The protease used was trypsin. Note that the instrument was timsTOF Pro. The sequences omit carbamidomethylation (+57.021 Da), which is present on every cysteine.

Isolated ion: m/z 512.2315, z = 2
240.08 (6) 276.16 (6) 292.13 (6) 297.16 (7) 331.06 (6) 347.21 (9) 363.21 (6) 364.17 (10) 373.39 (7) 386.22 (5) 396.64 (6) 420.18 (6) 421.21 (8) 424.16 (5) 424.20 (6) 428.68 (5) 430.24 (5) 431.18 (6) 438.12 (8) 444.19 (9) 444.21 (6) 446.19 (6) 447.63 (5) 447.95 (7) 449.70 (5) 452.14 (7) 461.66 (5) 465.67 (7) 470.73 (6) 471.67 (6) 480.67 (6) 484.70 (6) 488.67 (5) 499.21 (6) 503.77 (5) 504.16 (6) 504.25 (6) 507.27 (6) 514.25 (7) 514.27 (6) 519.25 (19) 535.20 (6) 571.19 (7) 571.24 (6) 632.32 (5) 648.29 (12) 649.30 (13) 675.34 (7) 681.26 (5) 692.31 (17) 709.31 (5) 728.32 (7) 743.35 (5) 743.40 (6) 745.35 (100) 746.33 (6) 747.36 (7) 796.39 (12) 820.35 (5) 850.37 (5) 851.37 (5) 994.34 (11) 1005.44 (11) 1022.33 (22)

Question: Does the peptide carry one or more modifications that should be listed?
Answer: Modifications to report: none.

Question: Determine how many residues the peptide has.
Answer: Length: 9 residues.

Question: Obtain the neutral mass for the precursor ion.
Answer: Applying (m/z − 1.00728) × 2 yields 1022.448 Da.

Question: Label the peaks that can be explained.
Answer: 745.35 = y(7); 519.25 = y(5); 648.29 = y(6); 364.17 = y(7)-H2O²⁺; 347.21 = y(3); 728.32 = y(7)-NH3; 444.21 = y(4)-H2O; 276.16 = y(2)

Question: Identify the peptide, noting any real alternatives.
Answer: FMPEGDATR
Confidence: 0.99

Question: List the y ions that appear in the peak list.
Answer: y2, y3, y5, y6 and y7.

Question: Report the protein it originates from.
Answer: Coenzyme Q-binding protein (CCNA_01810, A0A0H3C8V5), residues 97 to 105.

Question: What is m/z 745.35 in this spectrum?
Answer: The identity of the m/z 745.35 peak is y(7): the last 7 residues (PEGDATR), charge 1+.